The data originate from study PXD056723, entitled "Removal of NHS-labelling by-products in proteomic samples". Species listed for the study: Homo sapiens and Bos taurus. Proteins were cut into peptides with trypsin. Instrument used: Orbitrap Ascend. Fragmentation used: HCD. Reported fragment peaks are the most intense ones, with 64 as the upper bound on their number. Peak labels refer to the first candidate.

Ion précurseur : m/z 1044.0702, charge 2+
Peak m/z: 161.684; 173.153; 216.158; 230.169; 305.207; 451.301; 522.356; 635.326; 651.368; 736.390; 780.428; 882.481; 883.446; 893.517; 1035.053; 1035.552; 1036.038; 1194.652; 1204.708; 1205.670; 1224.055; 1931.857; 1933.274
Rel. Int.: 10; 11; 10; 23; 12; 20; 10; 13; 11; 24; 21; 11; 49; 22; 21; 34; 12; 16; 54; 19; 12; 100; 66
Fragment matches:
| m/z | ion |
|---|---|
| 522.356 | y2 +AK(tmtpro) |
| 780.428 | y4 +EE |
| 893.517 | y5 +L |
| 1204.708 | y8 +PTI |
| 635.326 | b3 +(tmtpro)-NSE |
| 736.390 | b4 +T |
| 883.446 | b5 +F |
| 1194.652 | b8 +PTI |
| 1035.552 | precursor-17^2+ |
Sequence: (tmtpro)-NSETFPTILEEAK(tmtpro) (very strong)
Modifications: a TMTpro tag on the N-terminus and a TMTpro tag on K13
Precursor error: -8.9 ppm
Share of listed intensity explained: 42%
Backbone bonds with an ion: 6 of 12
Protein: Protein diaphanous homolog 1 (DIAPH1, O60610)
Taxon: Homo sapiens
Precursor neutral mass: 2086.126 Da
Residues whose order the peaks leave open: N1-E3, P6-I8, A12-K13